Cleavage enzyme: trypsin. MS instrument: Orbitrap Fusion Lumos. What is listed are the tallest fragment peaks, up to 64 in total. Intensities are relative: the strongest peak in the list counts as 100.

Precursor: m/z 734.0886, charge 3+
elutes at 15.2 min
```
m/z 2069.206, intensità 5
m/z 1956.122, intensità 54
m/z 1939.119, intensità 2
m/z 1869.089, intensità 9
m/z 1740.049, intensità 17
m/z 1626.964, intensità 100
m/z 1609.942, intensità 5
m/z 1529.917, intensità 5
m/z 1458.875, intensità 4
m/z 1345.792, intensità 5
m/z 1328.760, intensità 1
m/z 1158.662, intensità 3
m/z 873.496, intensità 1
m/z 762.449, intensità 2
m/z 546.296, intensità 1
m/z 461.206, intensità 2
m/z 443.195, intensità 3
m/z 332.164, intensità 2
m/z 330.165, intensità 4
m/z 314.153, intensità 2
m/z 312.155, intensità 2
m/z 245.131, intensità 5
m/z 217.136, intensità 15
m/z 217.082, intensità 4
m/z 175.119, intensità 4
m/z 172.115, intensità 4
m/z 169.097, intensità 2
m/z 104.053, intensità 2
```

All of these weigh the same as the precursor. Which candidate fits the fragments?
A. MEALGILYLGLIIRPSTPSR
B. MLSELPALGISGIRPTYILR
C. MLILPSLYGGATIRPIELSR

Candidate B: MLSELPALGISGIRPTYILR.

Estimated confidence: confident, 99%
Labelled peaks:
  104.053 immonium M
  169.097 int(PA)
  175.119 y1+
  217.082 int(SE)
  217.136 a2+
  245.131 b2+
  312.155 int(LSE-H2O)
  314.153 b3-H2O+
  330.165 int(LSE)
  332.164 b3+
  443.195 b4-H2O+
  461.206 b4+
  762.449 y6+
  1158.662 y10-NH3+
  1328.760 y12-NH3+
  1345.792 y12+
  1458.875 y13+
  1529.917 y14+
  1609.942 y15-NH3+
  1626.964 y15+
  1740.049 y16+
  1869.089 y17+
  1956.122 y18+
  2069.206 y19+